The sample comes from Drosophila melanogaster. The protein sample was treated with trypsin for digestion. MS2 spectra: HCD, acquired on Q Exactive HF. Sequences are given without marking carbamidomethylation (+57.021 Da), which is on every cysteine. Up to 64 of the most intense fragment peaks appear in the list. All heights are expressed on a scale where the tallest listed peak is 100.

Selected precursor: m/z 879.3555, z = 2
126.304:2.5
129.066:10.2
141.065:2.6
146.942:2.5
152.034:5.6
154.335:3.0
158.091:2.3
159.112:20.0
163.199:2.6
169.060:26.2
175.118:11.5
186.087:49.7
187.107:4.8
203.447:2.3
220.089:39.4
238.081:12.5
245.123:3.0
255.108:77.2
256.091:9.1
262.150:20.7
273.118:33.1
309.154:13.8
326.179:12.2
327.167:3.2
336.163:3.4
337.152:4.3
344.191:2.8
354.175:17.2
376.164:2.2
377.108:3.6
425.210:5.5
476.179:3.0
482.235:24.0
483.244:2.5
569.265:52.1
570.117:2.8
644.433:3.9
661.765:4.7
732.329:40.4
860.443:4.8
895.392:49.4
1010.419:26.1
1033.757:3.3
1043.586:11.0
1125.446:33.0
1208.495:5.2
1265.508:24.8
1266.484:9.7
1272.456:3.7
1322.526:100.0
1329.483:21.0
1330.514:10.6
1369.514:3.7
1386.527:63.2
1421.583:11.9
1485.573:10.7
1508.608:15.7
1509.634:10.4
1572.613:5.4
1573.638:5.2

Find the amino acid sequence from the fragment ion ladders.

Precursor m/z 879.3555 at 2+ works out to 1756.696 Da neutral mass.

y ladder from the C-terminus, baseline water + proton = 19.018:
y1 175.118: +156.100 = R
y2 262.150: +87.032 = S
y3 425.210: +163.060 = Y
y4 482.235: +57.025 = G
y5 569.265: +87.030 = S
y6 732.329: +163.064 = Y
y7 895.392: +163.063 = Y
y8 1010.419: +115.027 = D
y9 1125.446: +115.027 = D
y(n) 1386.527: +261.081 = tentatively C(+57.02) + T, or M(+15.99) + N, order unknown
y(n) 1572.613: +186.086 = tentatively W, or S + V, order unknown
From the last y ion to the whole peptide (MH+): 185.09 = tentatively A + N, or G + Q, order unknown

b fragments, read from the N-terminus, starting with one proton (1.007):
b2 186.087: +185.080 = tentatively A + N, or G + Q, order unknown
b3 273.118: +87.031 = S

From b 273.118, y 1386.527 and the neutral mass: 99.07 = V

Combined: <185.080>SV<261.081>DDYYSGYSR. These steps give only the mass of each gap.

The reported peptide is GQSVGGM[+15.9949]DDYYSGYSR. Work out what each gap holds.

185.080 = GQ (calculated 185.080)
261.081 = GGM[+15.9949] (calculated 261.078)
Peptide mass: 1756.700 Da (calculated).

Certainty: 99%
Fragment assignments:
- y1 +R, 175.118
- y2 +S, 262.150
- y3 +Y, 425.210
- y4 +G, 482.235
- y5 +S, 569.265
- y6 +Y, 732.329
- y7 +Y, 895.392
- y8 +D, 1010.419
- y9 +D, 1125.446
- y11 +GM[+15.9949], 1329.483
- y12 +G, 1386.527
- y13 +V, 1485.573
- y14 +S, 1572.613
- b2 +GQ, 186.087
- b3 +S, 273.118
- y11-CH4SO, 1265.508
- y12-CH4SO, 1322.526
- y13-CH4SO, 1421.583
- b2-NH3, 169.060
- b3-H2O, 255.108
- b3-NH3, 256.091
- b4-H2O, 354.175
- a2, 158.091
- a3, 245.123
- int. SV-CO, 159.112
- int. SV, 187.107
- int. GGM[+15.9949]D, 377.108